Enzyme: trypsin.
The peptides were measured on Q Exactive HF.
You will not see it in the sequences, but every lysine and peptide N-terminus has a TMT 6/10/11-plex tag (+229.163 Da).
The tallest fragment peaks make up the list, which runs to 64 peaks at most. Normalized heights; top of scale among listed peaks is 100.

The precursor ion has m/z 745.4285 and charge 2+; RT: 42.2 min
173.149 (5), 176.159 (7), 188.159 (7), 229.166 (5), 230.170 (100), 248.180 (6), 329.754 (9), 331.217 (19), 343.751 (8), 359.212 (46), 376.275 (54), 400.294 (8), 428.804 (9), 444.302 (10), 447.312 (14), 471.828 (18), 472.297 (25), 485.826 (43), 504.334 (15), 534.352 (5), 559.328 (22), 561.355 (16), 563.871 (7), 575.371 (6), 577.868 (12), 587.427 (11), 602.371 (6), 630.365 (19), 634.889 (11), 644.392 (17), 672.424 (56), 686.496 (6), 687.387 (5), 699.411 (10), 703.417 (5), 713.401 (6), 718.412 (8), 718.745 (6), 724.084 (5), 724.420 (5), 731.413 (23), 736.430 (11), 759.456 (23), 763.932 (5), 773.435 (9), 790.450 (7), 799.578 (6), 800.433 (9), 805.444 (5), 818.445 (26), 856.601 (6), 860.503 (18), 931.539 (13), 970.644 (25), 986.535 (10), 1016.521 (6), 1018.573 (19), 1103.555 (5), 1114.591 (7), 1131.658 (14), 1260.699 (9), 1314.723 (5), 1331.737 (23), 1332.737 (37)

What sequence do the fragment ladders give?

The precursor ion (m/z 745.4285, charge 2+) has a neutral mass of 1488.842 Da.

Take water plus a proton (19.018) as the start and read the y series from the C-terminus:
y1 376.275: +357.257 = K(+229.16)
y2 504.334: +128.059 = Q
y3 575.371: +71.037 = A
y4 672.424: +97.053 = P
y5 759.456: +87.032 = S
y6 860.503: +101.047 = T
y7 931.539: +71.036 = A
y8 1018.573: +87.034 = S
y9 1131.658: +113.085 = L/I
The whole peptide (MH+) lies 358.19 above the last y ion, matching E with the terminal +229.16

b series, reading in from the N-terminus, initial value a proton (1.007):
b1 359.212: +358.205 = E with the terminal +229.16
b2 472.297: +113.085 = L/I
b3 559.328: +87.031 = S
b4 630.365: +71.037 = A
b5 731.413: +101.048 = T
b6 818.445: +87.032 = S
b8 986.535: +168.090 = a gap, perhaps A + P
b9 1114.591: +128.056 = Q
From the end of the b ladder to the whole peptide (MH+, less water): 357.25 = K(+229.16)

The matching sequence is ELSATSPAQK, which has a calculated mass of 1488.855 Da. The masses do not tell L from I, so that choice is not read from the ladders.

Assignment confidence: 99%
Explained peaks: 376.28 y1 +K; 504.33 y2 +Q; 575.37 y3 +A; 672.42 y4 +P; 759.46 y5 +S; 860.50 y6 +T; 931.54 y7 +A; 1018.57 y8 +S; 1131.66 y9 +L; 359.21 b1 +E; 472.30 b2 +L; 559.33 b3 +S; 630.37 b4 +A; 731.41 b5 +T; 818.45 b6 +S; 986.54 b8 +PA; 1114.59 b9 +Q; 713.40 b5-18; 800.43 b6-18; 331.22 a1; 444.30 a2; 602.37 a4; 703.42 a5; 790.45 a6; 736.43 p-18^2; 230.17 intact tag
Probable second peptide in the scan: KVLGNPSNEEM(+15.99)NAK [z=3] - 447.31 y2; 561.36 y3; 686.50 b2; 799.58 b3; 856.60 b4; 970.64 b5